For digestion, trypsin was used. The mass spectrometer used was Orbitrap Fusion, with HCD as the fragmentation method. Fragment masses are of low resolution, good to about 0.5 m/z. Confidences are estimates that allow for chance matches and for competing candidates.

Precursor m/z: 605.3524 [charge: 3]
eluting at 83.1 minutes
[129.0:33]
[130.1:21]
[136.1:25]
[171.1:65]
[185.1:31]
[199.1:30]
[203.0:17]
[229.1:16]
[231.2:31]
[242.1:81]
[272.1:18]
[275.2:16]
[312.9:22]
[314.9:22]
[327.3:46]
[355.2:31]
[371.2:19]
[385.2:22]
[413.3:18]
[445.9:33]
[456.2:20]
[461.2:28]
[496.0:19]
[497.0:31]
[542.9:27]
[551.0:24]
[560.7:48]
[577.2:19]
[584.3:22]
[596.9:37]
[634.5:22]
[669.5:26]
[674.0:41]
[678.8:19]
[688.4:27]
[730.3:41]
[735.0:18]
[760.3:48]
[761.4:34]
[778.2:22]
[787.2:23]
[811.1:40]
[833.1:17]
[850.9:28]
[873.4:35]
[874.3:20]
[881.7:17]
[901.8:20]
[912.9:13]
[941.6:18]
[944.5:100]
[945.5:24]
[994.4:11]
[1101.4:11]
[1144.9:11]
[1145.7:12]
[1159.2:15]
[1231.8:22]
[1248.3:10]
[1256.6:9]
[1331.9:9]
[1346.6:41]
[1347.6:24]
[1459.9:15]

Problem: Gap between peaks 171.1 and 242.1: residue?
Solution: The spacing comes out at 71.0. That corresponds to alanine (A), residue mass 71.0.

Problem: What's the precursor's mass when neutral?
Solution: Neutral mass = 3 × (m/z − 1.00728) = 1813.035 Da.

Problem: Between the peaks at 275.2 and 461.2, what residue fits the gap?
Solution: A difference of 186.0 is observed; it matches tryptophan (W), residue mass 186.1.

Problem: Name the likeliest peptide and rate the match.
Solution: LGALLDSSIAIAEVWKK
Confidence: 99%
Also possible: nothing close

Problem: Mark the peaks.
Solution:
- y1-H2O, 129.0
- b2, 171.1
- y3²⁺, 231.2
- b3, 242.1
- y2, 275.2
- b4, 355.2
- y3, 461.2
- y12²⁺, 674.0
- y13²⁺, 730.3
- y6, 760.3
- y14²⁺, 787.2
- y16²⁺, 850.9
- y7, 873.4
- y7 isotope, 874.3
- b10, 941.6
- y8, 944.5
- y8 isotope, 945.5
- y12, 1346.6
- y12 isotope, 1347.6
- y13, 1459.9

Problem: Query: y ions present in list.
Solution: y2, y3, y6, y7, y8, y12, y13, y14 and y16.

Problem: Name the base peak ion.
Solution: The ion at m/z 944.5 is y8, corresponding to the last 8 residues (AIAEVWKK), charge 1+.

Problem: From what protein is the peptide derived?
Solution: Protein CUSTOS (Custos, Q3UY34), residues 91 to 107 (not unique: other genes encoding it, 1).